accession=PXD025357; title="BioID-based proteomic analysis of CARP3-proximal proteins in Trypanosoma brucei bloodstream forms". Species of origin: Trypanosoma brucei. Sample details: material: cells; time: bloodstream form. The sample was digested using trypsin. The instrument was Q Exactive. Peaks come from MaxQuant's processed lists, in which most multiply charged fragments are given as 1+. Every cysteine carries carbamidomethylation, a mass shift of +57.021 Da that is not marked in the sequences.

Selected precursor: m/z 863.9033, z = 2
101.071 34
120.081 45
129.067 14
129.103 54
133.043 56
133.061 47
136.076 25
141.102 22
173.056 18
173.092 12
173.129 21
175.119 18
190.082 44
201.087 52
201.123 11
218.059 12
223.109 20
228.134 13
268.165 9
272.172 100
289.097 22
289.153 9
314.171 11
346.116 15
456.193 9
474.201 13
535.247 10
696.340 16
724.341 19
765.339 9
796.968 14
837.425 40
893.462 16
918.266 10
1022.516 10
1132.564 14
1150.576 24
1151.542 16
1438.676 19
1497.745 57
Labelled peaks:
101.071	immonium Q
133.043	immonium C(cam)
133.061	y1
173.056	y2-NH3
173.092	a2
190.082	y2
201.087	b2
289.097	internal AGC
289.153	y3
314.171	b3
346.116	internal GCQ
456.193	b4-H2O
474.201	b4
724.341	b6
837.425	b7
1022.516	b9
1132.564	b11-H2O
1150.576	b11
1438.676	b13
Match: EAICIHIGQAGCQVGN
Probability: 0.99
Monoisotopic mass: 1725.7927 Da | Mass error: -0.4 ppm | Share of listed intensity explained: 48% | Cleavages seen: 10 of 15 | Source protein: Tubulin alpha chain (TB927.1.2340, Q4GYY5) | Species: Trypanosoma brucei | Neutral mass: 1725.792 Da | Cleavage: one end was not made by the enzyme | Order not shown by the fragments: E1-A2, I5-H6, G8-Q9, A10-G11, C12-Q13